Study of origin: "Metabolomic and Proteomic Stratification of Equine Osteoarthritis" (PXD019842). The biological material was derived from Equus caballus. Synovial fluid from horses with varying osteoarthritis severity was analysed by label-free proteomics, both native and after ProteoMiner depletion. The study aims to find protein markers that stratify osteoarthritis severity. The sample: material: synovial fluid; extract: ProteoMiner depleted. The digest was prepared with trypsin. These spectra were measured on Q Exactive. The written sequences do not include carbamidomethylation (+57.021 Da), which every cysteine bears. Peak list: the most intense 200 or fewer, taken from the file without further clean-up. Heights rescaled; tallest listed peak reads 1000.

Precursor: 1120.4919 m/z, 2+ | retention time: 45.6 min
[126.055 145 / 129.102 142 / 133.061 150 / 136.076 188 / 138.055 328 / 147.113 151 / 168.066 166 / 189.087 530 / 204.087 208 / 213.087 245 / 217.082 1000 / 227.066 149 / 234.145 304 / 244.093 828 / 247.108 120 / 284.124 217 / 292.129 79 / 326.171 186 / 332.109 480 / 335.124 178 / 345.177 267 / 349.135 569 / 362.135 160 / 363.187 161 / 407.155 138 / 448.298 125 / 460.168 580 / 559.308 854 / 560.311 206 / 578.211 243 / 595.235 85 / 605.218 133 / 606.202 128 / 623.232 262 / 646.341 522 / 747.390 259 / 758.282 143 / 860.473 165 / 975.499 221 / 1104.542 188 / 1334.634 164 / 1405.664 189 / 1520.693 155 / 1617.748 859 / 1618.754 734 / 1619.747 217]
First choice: SEDQYPDATEEDLTSPVESK (0.99)
Mods: none
Formula: C93H142N22O42
Explained intensity: 80%
Bond coverage: 16 of 19
Taxon: Equus caballus
Observed mass: 2238.969 Da
Residues whose order the peaks leave open: S1-E2, T9-E10, P16-V17
Fragment assignments:
129.102: y1-H2O
136.076: imm. Y
147.113: y1
189.087: a2
213.087: int. PD
217.082: b2
234.145: y2
244.093: int. DQ
284.124: int. PDA
292.129: int. QY
326.171: int. PVE
332.109: b3
345.177: y3-H2O
363.187: y3
407.155: int. DQY
460.168: b4
559.308: y5
560.311: y5 iso1
595.235: a5
605.218: b5-H2O
606.202: b5-NH3
623.232: b5
646.341: y6
747.390: y7
860.473: y8
975.499: y9
1104.542: y10
1334.634: y12
1405.664: y13
1520.693: y14
1617.748: y15
1618.754: y15 iso1
1619.747: y15 iso2